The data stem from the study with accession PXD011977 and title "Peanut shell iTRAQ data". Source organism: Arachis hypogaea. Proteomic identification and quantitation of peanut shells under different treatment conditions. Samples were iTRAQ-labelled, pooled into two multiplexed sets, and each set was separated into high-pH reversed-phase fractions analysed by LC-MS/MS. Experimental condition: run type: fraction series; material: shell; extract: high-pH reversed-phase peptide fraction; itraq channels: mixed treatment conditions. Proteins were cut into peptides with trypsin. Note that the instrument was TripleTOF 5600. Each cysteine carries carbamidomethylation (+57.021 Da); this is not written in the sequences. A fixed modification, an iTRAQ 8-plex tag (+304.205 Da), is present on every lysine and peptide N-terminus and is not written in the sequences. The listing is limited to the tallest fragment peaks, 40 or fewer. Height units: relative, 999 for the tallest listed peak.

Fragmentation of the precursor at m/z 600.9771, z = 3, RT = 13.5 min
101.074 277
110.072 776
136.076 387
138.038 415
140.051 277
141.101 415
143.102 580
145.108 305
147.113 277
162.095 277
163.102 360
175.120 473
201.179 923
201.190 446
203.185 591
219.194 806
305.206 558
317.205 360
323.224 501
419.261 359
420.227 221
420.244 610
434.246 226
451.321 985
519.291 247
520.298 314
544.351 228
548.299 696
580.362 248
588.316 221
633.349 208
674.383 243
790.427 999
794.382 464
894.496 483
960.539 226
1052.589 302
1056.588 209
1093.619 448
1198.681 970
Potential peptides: {"NELELGTCEK": "very strong"}
PTMs: only the fixed ones; Monoisotopic mass: 1799.9549 Da; Error: -25.2 ppm; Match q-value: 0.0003; Measured neutral mass: 1799.909 Da
Fragment ions: {"419.261": "b1", "451.321": "y1", "520.298": "a2", "548.299": "b2", "580.362": "y2", "790.427": "b4", "960.539": "b6"}